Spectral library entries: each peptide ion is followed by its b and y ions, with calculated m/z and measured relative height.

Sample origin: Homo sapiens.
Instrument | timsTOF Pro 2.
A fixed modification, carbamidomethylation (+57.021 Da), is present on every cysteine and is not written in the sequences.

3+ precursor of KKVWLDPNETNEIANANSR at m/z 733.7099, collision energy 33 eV
  356.266/30 (b3)
  373.201/22 (y7^2+)
  376.194/16 (y3)
  437.723/6 (y8^2+)
  447.231/10 (y4)
  491.279/10 (b8^2+)
  542.345/15 (b4)
  555.801/32 (b9^2+)
  561.274/49 (y5)
  606.325/4 (b10^2+)
  632.311/100 (y6)
  655.429/38 (b5)
  663.346/41 (b11^2+)
  715.337/15 (y13^2+)
  727.867/26 (b12^2+)
  745.395/65 (y7)
  770.456/48 (b6)
  784.409/20 (b13^2+)
  819.928/19 (b14^2+)
  874.438/12 (y8)
  876.949/16 (b15^2+)
  981.552/9 (b8)
  988.481/14 (y9)
  1089.528/4 (y10)
  1110.594/15 (b9)
  1211.642/23 (b10)
  1429.667/4 (y13)
  1454.727/10 (b12)

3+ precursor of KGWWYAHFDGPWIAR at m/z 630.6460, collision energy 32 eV
  350.200/6 (y6^2+)
  359.240/16 (y3)
  372.203/12 (b3)
  465.224/17 (b7^2+)
  538.759/15 (b8^2+)
  545.319/29 (y4)
  549.778/24 (y9^2+)
  558.282/14 (b4)
  585.296/27 (y10^2+)
  596.272/27 (b9^2+)
  642.372/51 (y5)
  666.828/11 (y11^2+)
  673.309/14 (b11^2+)
  699.394/100 (y6)
  721.346/27 (b5)
  759.867/30 (y12^2+)
  792.383/25 (b6)
  814.421/33 (y7)
  822.891/18 (b13^2+)
  858.410/29 (b14^2+)
  881.418/29 (y14^2+)
  929.442/5 (b7)
  961.489/13 (y8)
  1098.548/27 (y9)
  1169.585/20 (y10)
  1248.558/6 (b10)
  1332.648/5 (y11)